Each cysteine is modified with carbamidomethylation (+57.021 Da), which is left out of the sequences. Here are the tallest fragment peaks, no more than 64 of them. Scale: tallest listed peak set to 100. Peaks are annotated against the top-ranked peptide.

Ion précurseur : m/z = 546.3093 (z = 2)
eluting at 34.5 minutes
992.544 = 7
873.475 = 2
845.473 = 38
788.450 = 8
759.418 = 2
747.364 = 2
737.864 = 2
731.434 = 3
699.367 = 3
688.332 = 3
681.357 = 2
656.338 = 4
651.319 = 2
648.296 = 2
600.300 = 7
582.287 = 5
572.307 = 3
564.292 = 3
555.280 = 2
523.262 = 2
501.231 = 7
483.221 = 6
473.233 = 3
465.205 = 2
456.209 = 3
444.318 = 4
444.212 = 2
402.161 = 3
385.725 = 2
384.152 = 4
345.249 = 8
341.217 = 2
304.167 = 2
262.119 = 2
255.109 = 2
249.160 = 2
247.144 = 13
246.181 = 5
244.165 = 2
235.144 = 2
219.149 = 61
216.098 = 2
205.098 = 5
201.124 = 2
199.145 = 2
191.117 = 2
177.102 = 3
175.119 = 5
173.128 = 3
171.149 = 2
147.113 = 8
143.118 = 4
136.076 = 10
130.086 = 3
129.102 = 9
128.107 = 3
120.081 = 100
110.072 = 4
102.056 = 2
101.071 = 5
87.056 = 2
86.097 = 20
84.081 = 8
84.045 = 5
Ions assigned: 147.113 y_1 +K, 246.181 y_2 +V, 345.249 y_3 +V, 444.318 y_4 +V, 731.434 y_7 +GTE, 788.450 y_8 +G, 845.473 y_9 +G, 992.544 y_10 +F, 247.144 b_2 +VF, 304.167 b_3 +G, 648.296 b_7, 747.364 b_8 +V, 129.102 y_1-H2O, 130.086 y_1-NH3, 385.725 y_8-H2O(2+), 219.149 a_2, 171.149 VV-CO internal, 177.102 FG-CO internal, 199.145 VV internal, 205.098 FG internal, 216.098 GGT internal, 262.119 FGG internal, 84.045 immonium E-H2O, 84.081 immonium K-NH3, 102.056 immonium E, 120.081 immonium F
Top candidate: VFGGGTEVVVK, 99%
Explained intensity: 68% | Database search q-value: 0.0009 | Cleavage: one end was not made by the enzyme | Order not fixed by the main ion series: G5-E7

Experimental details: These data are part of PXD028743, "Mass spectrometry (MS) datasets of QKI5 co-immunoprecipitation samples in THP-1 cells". Sample species: Homo sapiens. Experimental condition: strain: THP-1; material: nuclear lysate; treatment: anti-QKI5 immunoprecipitation. The protease here was trypsin. Run on Q Exactive, fragmented with HCD.